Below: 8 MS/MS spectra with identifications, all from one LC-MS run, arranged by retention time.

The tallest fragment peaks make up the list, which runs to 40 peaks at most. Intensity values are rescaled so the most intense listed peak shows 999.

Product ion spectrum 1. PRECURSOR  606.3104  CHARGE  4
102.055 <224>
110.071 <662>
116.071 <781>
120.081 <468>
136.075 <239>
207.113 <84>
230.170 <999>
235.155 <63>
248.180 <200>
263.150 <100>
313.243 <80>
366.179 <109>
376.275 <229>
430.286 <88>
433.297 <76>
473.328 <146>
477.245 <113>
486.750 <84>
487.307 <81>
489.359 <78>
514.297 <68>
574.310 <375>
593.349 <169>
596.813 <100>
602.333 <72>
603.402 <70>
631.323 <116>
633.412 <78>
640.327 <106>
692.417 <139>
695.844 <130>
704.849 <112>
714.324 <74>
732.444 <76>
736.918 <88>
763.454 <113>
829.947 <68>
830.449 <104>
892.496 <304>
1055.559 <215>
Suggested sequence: [+229.1629]-SLYVAEYHSEPAEDEK[+229.1629]P
Confidence: 0.99
Formula: C103[13C]8H166N22[15N]2O36; Matched intensity: 64%; Bonds covered: 11 of 16; Protein match: Probable ATP-dependent RNA helicase DDX6 (Ddx6, P54823); Neutral mass: 2421.212 Da; Stretches of unproven order: S1-L2, P11-E15
Peak labels:
102.055 <224> = E immonium
110.071 <662> = H immonium
116.071 <781> = y1
120.081 <468> = unassigned
136.075 <239> = Y immonium
207.113 <84> = unassigned
230.170 <999> = intact tag
235.155 <63> = unassigned
248.180 <200> = unassigned
263.150 <100> = unassigned
313.243 <80> = unassigned
366.179 <109> = unassigned
376.275 <229> = unassigned
430.286 <88> = b2
433.297 <76> = unassigned
473.328 <146> = y2
477.245 <113> = unassigned
486.750 <84> = unassigned
487.307 <81> = internal EK[+229.1629]
489.359 <78> = unassigned
514.297 <68> = unassigned
574.310 <375> = unassigned
593.349 <169> = b3
596.813 <100> = b8++
602.333 <72> = internal DEK[+229.1629]
603.402 <70> = unassigned
631.323 <116> = b9-H2O++
633.412 <78> = unassigned
640.327 <106> = b9++
692.417 <139> = b4
695.844 <130> = b10-H2O++
704.849 <112> = b10++
714.324 <74> = unassigned
732.444 <76> = unassigned
736.918 <88> = unassigned
763.454 <113> = b5
829.947 <68> = unassigned
830.449 <104> = unassigned
892.496 <304> = b6
1055.559 <215> = b7

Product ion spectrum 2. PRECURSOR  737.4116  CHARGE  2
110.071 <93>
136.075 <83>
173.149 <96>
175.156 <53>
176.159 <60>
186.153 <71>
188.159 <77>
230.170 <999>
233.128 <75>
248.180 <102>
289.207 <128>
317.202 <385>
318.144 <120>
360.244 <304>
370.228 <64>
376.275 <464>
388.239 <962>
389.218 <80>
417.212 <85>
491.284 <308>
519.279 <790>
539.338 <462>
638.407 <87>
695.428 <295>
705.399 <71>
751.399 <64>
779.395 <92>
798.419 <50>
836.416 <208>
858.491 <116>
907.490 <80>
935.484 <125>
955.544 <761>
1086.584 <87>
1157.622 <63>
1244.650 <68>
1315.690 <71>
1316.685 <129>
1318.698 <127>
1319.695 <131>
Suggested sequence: [+229.1629]-SAMPYGVYK[+229.1629]
Confidence: 0.99
Formula: C63[13C]8H110N12[15N]2O17S; Matched intensity: 84%; Bonds covered: 8 of 8; Protein match: Arginyl-tRNA--protein transferase 1 (Ate1, Q9Z2A5); Neutral mass: 1472.809 Da; Stretches of unproven order: none
Peak labels:
110.071 <93> = unassigned
136.075 <83> = Y immonium
173.149 <96> = unassigned
175.156 <53> = unassigned
176.159 <60> = unassigned
186.153 <71> = unassigned
188.159 <77> = unassigned
230.170 <999> = intact tag
233.128 <75> = unassigned
248.180 <102> = unassigned
289.207 <128> = a1
317.202 <385> = b1
318.144 <120> = internal PYG
360.244 <304> = a2
370.228 <64> = b2-H2O
376.275 <464> = y1
388.239 <962> = b2
389.218 <80> = unassigned
417.212 <85> = internal PYGV
491.284 <308> = a3
519.279 <790> = b3
539.338 <462> = y2
638.407 <87> = y3
695.428 <295> = y4
705.399 <71> = unassigned
751.399 <64> = a5
779.395 <92> = b5
798.419 <50> = unassigned
836.416 <208> = b6
858.491 <116> = y5
907.490 <80> = a7
935.484 <125> = b7
955.544 <761> = y6
1086.584 <87> = y7
1157.622 <63> = y8
1244.650 <68> = unassigned
1315.690 <71> = unassigned
1316.685 <129> = unassigned
1318.698 <127> = unassigned
1319.695 <131> = unassigned

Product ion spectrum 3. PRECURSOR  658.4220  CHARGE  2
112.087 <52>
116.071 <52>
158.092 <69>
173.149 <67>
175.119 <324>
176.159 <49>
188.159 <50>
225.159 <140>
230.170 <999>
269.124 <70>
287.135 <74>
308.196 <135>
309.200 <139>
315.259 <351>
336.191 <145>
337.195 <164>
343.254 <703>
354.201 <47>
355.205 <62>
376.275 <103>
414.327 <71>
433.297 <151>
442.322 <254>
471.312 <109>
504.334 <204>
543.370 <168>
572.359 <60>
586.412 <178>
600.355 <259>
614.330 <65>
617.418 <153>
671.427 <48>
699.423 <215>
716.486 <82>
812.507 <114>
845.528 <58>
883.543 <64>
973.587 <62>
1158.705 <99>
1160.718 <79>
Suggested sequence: [+229.1629]-LQEVIAGK[+229.1629]
Confidence: 0.99
Formula: C54[13C]8H108N12[15N]2O16; Matched intensity: 59%; Bonds covered: 7 of 7; Protein match: Breast cancer metastasis-suppressor 1-like protein (Brms1l, Q3U1T3); Neutral mass: 1314.829 Da; Stretches of unproven order: none
Peak labels:
112.087 <52> = unassigned
116.071 <52> = unassigned
158.092 <69> = unassigned
173.149 <67> = unassigned
175.119 <324> = unassigned
176.159 <49> = unassigned
188.159 <50> = unassigned
225.159 <140> = unassigned
230.170 <999> = intact tag
269.124 <70> = unassigned
287.135 <74> = unassigned
308.196 <135> = unassigned
309.200 <139> = unassigned
315.259 <351> = a1
336.191 <145> = unassigned
337.195 <164> = unassigned
343.254 <703> = b1
354.201 <47> = unassigned
355.205 <62> = unassigned
376.275 <103> = y1
414.327 <71> = unassigned
433.297 <151> = y2
442.322 <254> = unassigned
471.312 <109> = b2
504.334 <204> = y3
543.370 <168> = unassigned
572.359 <60> = a3
586.412 <178> = unassigned
600.355 <259> = b3
614.330 <65> = unassigned
617.418 <153> = y4
671.427 <48> = a4
699.423 <215> = b4
716.486 <82> = y5
812.507 <114> = b5
845.528 <58> = y6
883.543 <64> = b6
973.587 <62> = y7
1158.705 <99> = unassigned
1160.718 <79> = unassigned

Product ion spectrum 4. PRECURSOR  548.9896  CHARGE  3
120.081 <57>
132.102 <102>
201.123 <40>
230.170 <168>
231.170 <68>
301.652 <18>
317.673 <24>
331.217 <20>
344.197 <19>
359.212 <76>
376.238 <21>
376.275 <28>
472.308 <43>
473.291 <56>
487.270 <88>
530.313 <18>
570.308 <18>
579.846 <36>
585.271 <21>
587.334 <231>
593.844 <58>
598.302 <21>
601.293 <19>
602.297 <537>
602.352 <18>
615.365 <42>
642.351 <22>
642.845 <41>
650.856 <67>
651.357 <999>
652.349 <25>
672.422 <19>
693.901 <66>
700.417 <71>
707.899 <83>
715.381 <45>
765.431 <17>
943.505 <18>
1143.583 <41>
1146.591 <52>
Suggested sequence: [+229.1629]-EQDINK[+229.1629]DLVI
Confidence: 0.99
Formula: C67[13C]8H127N15[15N]2O23; Matched intensity: 81%; Bonds covered: 8 of 9; Protein match: SPARC (Sparc, P07214); Neutral mass: 1643.947 Da; Stretches of unproven order: N5-K6
Peak labels:
120.081 <57> = unassigned
132.102 <102> = y1
201.123 <40> = unassigned
230.170 <168> = intact tag
231.170 <68> = y2
301.652 <18> = unassigned
317.673 <24> = unassigned
331.217 <20> = a1
344.197 <19> = unassigned
359.212 <76> = b1
376.238 <21> = unassigned
376.275 <28> = unassigned
472.308 <43> = internal NK[+229.1629]
473.291 <56> = internal K[+229.1629]D
487.270 <88> = b2
530.313 <18> = unassigned
570.308 <18> = unassigned
579.846 <36> = y8++
585.271 <21> = b3-NH3
587.334 <231> = internal NK[+229.1629]D
593.844 <58> = b6++
598.302 <21> = unassigned
601.293 <19> = unassigned
602.297 <537> = b3
602.352 <18> = unassigned
615.365 <42> = unassigned
642.351 <22> = b7-H2O++
642.845 <41> = b7-NH3++
650.856 <67> = unassigned
651.357 <999> = b7++
652.349 <25> = unassigned
672.422 <19> = unassigned
693.901 <66> = unassigned
700.417 <71> = internal DINK[+229.1629]
707.899 <83> = b8++
715.381 <45> = b4
765.431 <17> = unassigned
943.505 <18> = unassigned
1143.583 <41> = unassigned
1146.591 <52> = unassigned

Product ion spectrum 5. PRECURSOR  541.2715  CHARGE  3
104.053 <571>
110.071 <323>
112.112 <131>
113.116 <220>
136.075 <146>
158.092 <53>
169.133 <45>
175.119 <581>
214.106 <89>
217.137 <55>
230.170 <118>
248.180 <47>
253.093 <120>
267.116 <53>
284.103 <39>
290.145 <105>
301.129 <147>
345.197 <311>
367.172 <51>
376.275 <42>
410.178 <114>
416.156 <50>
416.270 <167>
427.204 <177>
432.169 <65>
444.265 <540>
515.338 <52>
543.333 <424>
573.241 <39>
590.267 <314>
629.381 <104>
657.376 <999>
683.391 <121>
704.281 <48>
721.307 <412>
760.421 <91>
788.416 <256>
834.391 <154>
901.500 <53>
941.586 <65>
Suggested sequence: [+229.1629]-DVVNMLMYHDR
Confidence: 0.99
Formula: C67[13C]4H113N18[15N]O20S2; Matched intensity: 88%; Bonds covered: 10 of 10; Protein match: Glycogen phosphorylase, brain form (Pygb, Q8CI94); Neutral mass: 1620.793 Da; Stretches of unproven order: none
Peak labels:
104.053 <571> = M immonium
110.071 <323> = H immonium
112.112 <131> = unassigned
113.116 <220> = unassigned
136.075 <146> = Y immonium
158.092 <53> = y1-NH3
169.133 <45> = unassigned
175.119 <581> = y1
214.106 <89> = y3++
217.137 <55> = unassigned
230.170 <118> = intact tag
248.180 <47> = unassigned
253.093 <120> = internal HD
267.116 <53> = unassigned
284.103 <39> = unassigned
290.145 <105> = y2
301.129 <147> = internal YH
345.197 <311> = b1
367.172 <51> = unassigned
376.275 <42> = unassigned
410.178 <114> = y3-NH3
416.156 <50> = internal YHD
416.270 <167> = a2
427.204 <177> = y3
432.169 <65> = internal MYH
444.265 <540> = b2
515.338 <52> = a3
543.333 <424> = b3
573.241 <39> = y4-NH3
590.267 <314> = y4
629.381 <104> = a4
657.376 <999> = b4
683.391 <121> = unassigned
704.281 <48> = y5-NH3
721.307 <412> = y5
760.421 <91> = a5
788.416 <256> = b5
834.391 <154> = y6
901.500 <53> = b6
941.586 <65> = unassigned

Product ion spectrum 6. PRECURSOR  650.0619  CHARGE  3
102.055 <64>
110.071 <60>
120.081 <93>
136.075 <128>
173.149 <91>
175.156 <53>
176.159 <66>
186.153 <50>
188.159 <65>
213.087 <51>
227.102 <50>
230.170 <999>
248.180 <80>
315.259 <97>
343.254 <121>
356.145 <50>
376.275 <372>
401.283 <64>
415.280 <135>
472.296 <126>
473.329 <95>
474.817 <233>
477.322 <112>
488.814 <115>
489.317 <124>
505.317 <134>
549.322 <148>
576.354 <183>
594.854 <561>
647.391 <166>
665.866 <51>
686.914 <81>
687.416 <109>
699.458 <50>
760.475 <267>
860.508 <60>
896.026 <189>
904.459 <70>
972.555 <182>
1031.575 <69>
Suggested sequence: [+229.1629]-LEK[+229.1629]FPDLAAEK[+229.1629]
Confidence: 0.99
Formula: C82[13C]12H153N16[15N]3O24; Matched intensity: 68%; Bonds covered: 9 of 10; Protein match: Coiled-coil domain-containing protein 25 (Ccdc25, Q78PG9); Neutral mass: 1947.164 Da; Stretches of unproven order: P5-D6
Peak labels:
102.055 <64> = E immonium
110.071 <60> = unassigned
120.081 <93> = F immonium
136.075 <128> = unassigned
173.149 <91> = unassigned
175.156 <53> = unassigned
176.159 <66> = unassigned
186.153 <50> = unassigned
188.159 <65> = unassigned
213.087 <51> = internal PD
227.102 <50> = unassigned
230.170 <999> = intact tag
248.180 <80> = unassigned
315.259 <97> = a1
343.254 <121> = b1
356.145 <50> = unassigned
376.275 <372> = y1
401.283 <64> = unassigned
415.280 <135> = b3++
472.296 <126> = b2
473.329 <95> = unassigned
474.817 <233> = unassigned
477.322 <112> = unassigned
488.814 <115> = b4++
489.317 <124> = b4++ 13C
505.317 <134> = y2
549.322 <148> = unassigned
576.354 <183> = y3
594.854 <561> = b6++
647.391 <166> = y4
665.866 <51> = unassigned
686.914 <81> = b8++
687.416 <109> = b8++ 13C
699.458 <50> = unassigned
760.475 <267> = y5
860.508 <60> = unassigned
896.026 <189> = unassigned
904.459 <70> = unassigned
972.555 <182> = y7
1031.575 <69> = unassigned

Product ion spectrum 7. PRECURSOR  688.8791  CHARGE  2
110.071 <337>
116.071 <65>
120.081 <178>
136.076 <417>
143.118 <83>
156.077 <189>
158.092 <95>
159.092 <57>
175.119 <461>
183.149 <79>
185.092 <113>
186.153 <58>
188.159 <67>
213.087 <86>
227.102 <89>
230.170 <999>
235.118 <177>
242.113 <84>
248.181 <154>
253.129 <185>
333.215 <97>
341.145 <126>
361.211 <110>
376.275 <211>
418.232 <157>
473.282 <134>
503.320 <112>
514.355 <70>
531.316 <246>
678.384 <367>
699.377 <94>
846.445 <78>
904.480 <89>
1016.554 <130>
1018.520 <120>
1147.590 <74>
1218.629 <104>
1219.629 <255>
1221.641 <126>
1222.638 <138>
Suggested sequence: [+229.1629]-MGIFPENLAR
Confidence: 0.99
Formula: C59[13C]4H102N15[15N]O16S; Matched intensity: 53%; Bonds covered: 7 of 9; Protein match: Serine/threonine-protein kinase LATS1 (Lats1, Q8BYR2); Neutral mass: 1375.744 Da; Stretches of unproven order: P5-E6, L8-A9
Peak labels:
110.071 <337> = unassigned
116.071 <65> = unassigned
120.081 <178> = F immonium
136.076 <417> = unassigned
143.118 <83> = unassigned
156.077 <189> = unassigned
158.092 <95> = y1-NH3
159.092 <57> = unassigned
175.119 <461> = y1
183.149 <79> = unassigned
185.092 <113> = unassigned
186.153 <58> = unassigned
188.159 <67> = unassigned
213.087 <86> = unassigned
227.102 <89> = unassigned
230.170 <999> = intact tag
235.118 <177> = unassigned
242.113 <84> = unassigned
248.181 <154> = unassigned
253.129 <185> = unassigned
333.215 <97> = a1
341.145 <126> = internal PEN
361.211 <110> = b1
376.275 <211> = unassigned
418.232 <157> = b2
473.282 <134> = y4
503.320 <112> = a3
514.355 <70> = unassigned
531.316 <246> = b3
678.384 <367> = b4
699.377 <94> = y6
846.445 <78> = y7
904.480 <89> = b6
1016.554 <130> = y9
1018.520 <120> = b7
1147.590 <74> = unassigned
1218.629 <104> = unassigned
1219.629 <255> = unassigned
1221.641 <126> = unassigned
1222.638 <138> = unassigned

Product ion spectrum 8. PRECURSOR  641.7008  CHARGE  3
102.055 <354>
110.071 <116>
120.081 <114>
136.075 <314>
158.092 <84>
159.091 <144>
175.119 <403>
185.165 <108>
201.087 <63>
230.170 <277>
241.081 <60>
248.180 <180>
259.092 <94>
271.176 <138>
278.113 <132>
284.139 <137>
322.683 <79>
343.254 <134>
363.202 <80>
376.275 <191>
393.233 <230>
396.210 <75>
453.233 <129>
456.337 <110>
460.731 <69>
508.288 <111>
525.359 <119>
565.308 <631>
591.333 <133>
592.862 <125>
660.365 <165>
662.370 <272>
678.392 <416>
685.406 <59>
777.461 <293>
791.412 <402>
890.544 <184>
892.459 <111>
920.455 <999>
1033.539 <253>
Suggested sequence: [+229.1629]-YPTAEEILVLGGYLR
Confidence: 0.90
Formula: C87[13C]4H144N19[15N]O25; Matched intensity: 74%; Bonds covered: 11 of 14; Protein match: Phostensin (Ppp1r18, Q8BQ30); Neutral mass: 1922.081 Da; Stretches of unproven order: P2-T3, G12-L14
Peak labels:
102.055 <354> = E immonium
110.071 <116> = unassigned
120.081 <114> = unassigned
136.075 <314> = Y immonium
158.092 <84> = y1-NH3
159.091 <144> = unassigned
175.119 <403> = y1
185.165 <108> = unassigned
201.087 <63> = internal AE
230.170 <277> = intact tag
241.081 <60> = internal EE-H2O
248.180 <180> = unassigned
259.092 <94> = internal EE
271.176 <138> = y2-NH3
278.113 <132> = internal GGY
284.139 <137> = unassigned
322.683 <79> = unassigned
343.254 <134> = unassigned
363.202 <80> = unassigned
376.275 <191> = unassigned
393.233 <230> = b1
396.210 <75> = unassigned
453.233 <129> = unassigned
456.337 <110> = unassigned
460.731 <69> = unassigned
508.288 <111> = y4
525.359 <119> = unassigned
565.308 <631> = y5
591.333 <133> = b3
592.862 <125> = unassigned
660.365 <165> = unassigned
662.370 <272> = b4
678.392 <416> = y6
685.406 <59> = unassigned
777.461 <293> = y7
791.412 <402> = b5
890.544 <184> = y8
892.459 <111> = a6
920.455 <999> = b6
1033.539 <253> = b7

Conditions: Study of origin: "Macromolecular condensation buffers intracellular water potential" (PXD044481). Derived from Mus musculus. Sample conditions: material: primary lung fibroblasts; tmt channels: control, hypoosmotic, hyperosmotic, low temperature, high temperature (duplicates) mixed in one run. Proteins were cut into peptides with trypsin. The peptide ions were fragmented by HCD; the mass spectrometer was Q Exactive.